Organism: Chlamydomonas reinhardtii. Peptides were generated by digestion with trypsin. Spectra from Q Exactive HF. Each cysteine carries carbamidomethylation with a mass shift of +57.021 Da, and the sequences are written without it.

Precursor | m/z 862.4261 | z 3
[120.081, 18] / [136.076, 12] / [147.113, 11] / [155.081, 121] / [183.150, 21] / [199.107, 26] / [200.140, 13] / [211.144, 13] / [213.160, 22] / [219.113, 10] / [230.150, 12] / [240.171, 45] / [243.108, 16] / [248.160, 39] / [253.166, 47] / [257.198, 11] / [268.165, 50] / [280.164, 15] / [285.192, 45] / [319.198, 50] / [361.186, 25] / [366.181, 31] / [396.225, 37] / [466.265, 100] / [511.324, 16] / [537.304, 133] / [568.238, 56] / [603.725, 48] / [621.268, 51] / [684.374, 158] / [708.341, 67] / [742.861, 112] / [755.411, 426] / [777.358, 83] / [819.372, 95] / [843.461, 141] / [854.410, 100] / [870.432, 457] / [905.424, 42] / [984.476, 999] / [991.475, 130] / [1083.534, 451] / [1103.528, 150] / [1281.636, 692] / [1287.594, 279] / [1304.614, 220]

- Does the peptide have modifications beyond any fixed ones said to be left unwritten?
  Yes, namely deamidation on N17.

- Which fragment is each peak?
  - 120.081: imm F
- 147.113: y1
- 155.081: b2
- 183.150: internal PI-CO
- 199.107: internal PT
- 211.144: internal PI
- 219.113: internal AF
- 230.150: y2-H2O
- 240.171: a3
- 243.108: internal QN
- 248.160: y2
- 268.165: b3
- 319.198: y3
- 366.181: internal FAF
- 396.225: b4
- 466.265: y4
- 537.304: y5
- 684.374: y6
- 742.861: b14-H2O++
- 755.411: y7
- 870.432: y8
- 984.476: y9
- 1083.534: y10
- 1281.636: y12
- 1287.594: b12-NH3
- 1304.614: b12

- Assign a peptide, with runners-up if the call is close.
  GPIQNLDDHLSNPTVNN[Deamidated]AFAFATK (95%)

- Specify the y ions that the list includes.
  y1, y2, y3, y4, y5, y6, y7, y8, y9, y10 and y12.

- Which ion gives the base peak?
  The signal at m/z 984.476 is annotated y9: the last 9 residues (NNAFAFATK), charge 1+.

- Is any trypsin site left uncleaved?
  None were missed.